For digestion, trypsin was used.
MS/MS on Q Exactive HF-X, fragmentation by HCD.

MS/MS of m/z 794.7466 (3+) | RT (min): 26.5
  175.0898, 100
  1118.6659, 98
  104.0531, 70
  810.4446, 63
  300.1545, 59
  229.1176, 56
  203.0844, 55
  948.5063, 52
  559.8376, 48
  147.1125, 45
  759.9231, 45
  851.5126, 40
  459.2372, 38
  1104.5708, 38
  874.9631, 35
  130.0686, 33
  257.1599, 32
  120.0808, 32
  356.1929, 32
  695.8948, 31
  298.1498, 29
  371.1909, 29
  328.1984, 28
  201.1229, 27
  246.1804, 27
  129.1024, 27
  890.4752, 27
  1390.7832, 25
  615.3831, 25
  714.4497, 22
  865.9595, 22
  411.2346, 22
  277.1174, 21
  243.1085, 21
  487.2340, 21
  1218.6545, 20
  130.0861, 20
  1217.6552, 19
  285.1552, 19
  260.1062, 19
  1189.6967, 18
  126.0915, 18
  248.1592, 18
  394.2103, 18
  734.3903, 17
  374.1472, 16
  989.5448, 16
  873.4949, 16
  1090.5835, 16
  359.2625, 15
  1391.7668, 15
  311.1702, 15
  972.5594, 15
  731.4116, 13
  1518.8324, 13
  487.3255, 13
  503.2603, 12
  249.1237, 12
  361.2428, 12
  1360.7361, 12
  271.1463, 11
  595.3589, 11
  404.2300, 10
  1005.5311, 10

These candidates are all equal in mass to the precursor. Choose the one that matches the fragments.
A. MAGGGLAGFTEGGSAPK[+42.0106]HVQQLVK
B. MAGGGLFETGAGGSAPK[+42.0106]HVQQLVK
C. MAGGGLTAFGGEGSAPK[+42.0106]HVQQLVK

MAGGGLFETGAGGSAPK[+42.0106]HVQQLVK (B). Ion types: b and y; matched: 19 for A, 24 for B and 17 for C.

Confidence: 0.99
Assigned peaks:
147.11,y1
246.18,y2
359.26,y3
487.33,y4
615.38,y5
714.45,y6
851.51,y7
1118.67,y9
559.84,y9++
1189.70,y10
595.36,y10++
1390.78,y13
695.89,y13++
731.41,y14++
1518.83,y15
759.92,y15++
810.44,y16++
874.96,y17++
948.51,y18++
1090.58,y22++
203.08,b2
260.11,b3
374.15,b5
487.23,b6
129.10,y1-H2O
130.09,y1-NH3
865.96,y17-H2O++
175.09,a2
459.24,a6
243.11,internal AGGG
249.12,internal FE-CO
277.12,internal FE
285.16,internal GGGL
356.19,internal VQQ
104.05,imm(M)
120.08,imm(F)
126.09,imm(K(ac)-NH3)